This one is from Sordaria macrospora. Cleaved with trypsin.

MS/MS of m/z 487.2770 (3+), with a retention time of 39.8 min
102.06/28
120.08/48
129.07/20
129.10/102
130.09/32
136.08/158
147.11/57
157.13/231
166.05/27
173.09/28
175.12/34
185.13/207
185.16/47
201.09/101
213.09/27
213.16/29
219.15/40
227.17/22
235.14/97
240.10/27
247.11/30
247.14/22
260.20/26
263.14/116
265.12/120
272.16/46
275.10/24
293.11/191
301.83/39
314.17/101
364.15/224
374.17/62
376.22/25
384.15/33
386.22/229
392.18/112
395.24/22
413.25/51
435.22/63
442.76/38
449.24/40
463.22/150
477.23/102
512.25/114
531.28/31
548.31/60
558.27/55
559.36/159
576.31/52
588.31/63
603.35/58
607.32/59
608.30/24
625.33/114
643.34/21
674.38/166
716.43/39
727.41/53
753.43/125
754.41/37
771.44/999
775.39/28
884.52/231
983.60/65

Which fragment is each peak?
147.11 (y(1)); 260.20 (y(2)); 559.36 (y(5)); 674.38 (y(6)); 771.44 (y(7)); 386.22 (y(7)^2); 884.52 (y(8)); 442.76 (y(8)^2); 983.60 (y(9)); 185.13 (b(2)); 314.17 (b(3)); 477.23 (b(4)); 576.31 (b(5)); 129.10 (y(1)-H2O); 130.09 (y(1)-NH3); 753.43 (y(7)-H2O); 754.41 (y(7)-NH3); 157.13 (a(2)); 449.24 (a(4)); 548.31 (a(5)); 173.09 (internal AE-CO); 185.16 (internal VL-CO); 201.09 (internal AE); 213.09 (internal PD); 213.16 (internal VL); 235.14 (internal YV-CO); 263.14 (internal YV); 265.12 (internal EY-CO); 275.10 (internal EY-H2O); 293.11 (internal EY); 364.15 (internal AEY); 374.17 (internal EYV-H2O); 376.22 (internal YVL); 384.15 (internal PDGN); 392.18 (internal EYV); 463.22 (internal AEYV); 512.25 (internal PDGNK); 625.33 (internal PDGNKL); 102.06 (E immonium); 136.08 (Y immonium)

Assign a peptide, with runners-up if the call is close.
  IAEYVLPDGNKLK (confidence 99%)

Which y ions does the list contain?
y1, y2, y5, y6, y7, y8 and y9.